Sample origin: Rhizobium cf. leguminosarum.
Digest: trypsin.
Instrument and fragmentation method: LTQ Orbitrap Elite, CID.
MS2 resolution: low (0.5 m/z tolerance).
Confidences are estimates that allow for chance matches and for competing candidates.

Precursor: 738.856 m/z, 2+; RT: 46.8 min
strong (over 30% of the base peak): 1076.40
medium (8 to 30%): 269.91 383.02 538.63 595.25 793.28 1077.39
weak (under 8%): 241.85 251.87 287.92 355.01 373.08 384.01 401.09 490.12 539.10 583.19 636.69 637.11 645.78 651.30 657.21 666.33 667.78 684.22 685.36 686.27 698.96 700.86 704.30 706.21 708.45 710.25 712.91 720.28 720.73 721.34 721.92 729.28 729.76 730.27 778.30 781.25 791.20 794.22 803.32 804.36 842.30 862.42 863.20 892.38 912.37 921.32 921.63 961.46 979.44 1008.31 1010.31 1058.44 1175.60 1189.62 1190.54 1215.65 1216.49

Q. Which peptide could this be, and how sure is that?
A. DATLPSVSSEEVDK 99%

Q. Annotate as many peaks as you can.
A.
y10+ 1076.40
y10+ iso1 1077.39
b4-H2O+ 383.02
y10++ 538.63
y11++ 595.25
y7+ 793.28
b3-H2O+ 269.91
b3+ 287.92
b4+ 401.09
precursor-H2O++ 729.76
y11+ 1189.62
b7-H2O+ 666.33
b7+ 684.22
y12++ 645.78
y6+ 706.21
y8+ 892.38
y7+ iso1 794.22
y9+ 979.44
b4-H2O+ iso1 384.01
y11+ iso1 1190.54
b7+ iso1 685.36